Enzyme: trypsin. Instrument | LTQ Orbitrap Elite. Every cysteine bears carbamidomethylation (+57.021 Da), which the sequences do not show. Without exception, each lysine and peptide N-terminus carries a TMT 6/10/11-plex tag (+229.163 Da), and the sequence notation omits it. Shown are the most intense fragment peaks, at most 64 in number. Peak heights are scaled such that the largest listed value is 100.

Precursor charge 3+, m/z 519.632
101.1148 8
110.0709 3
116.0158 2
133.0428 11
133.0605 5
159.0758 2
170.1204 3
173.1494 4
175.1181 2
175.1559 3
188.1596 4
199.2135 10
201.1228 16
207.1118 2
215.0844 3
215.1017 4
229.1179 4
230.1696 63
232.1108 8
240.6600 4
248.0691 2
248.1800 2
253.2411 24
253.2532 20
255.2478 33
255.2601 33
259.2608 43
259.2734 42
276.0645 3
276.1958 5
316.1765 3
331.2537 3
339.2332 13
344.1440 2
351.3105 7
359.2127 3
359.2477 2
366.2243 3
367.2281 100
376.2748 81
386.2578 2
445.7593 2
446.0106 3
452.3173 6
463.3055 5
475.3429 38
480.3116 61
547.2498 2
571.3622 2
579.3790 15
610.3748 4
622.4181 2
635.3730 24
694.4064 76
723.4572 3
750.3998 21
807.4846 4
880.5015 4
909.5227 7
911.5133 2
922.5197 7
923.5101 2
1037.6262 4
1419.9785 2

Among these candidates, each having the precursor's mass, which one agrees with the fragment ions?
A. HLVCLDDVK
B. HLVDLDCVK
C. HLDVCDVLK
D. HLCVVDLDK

B, HLVDLDCVK.

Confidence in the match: near certain
Annotation:
376.2748: y1
475.3429: y2
635.3730: y3
750.3998: y4
367.2281: b1
480.3116: b2
240.6600: b2^2
579.3790: b3
694.4064: b4
807.4846: b5
922.5197: b6
359.2477: y1-17
339.2332: a1
452.3173: a2
201.1228: internal DL-28
215.1017: internal VD
229.1179: internal DL
248.0691: internal DC-28
276.0645: internal DC
344.1440: internal DLD
110.0709: immonium H
133.0428: immonium C(cam)
230.1696: tag ion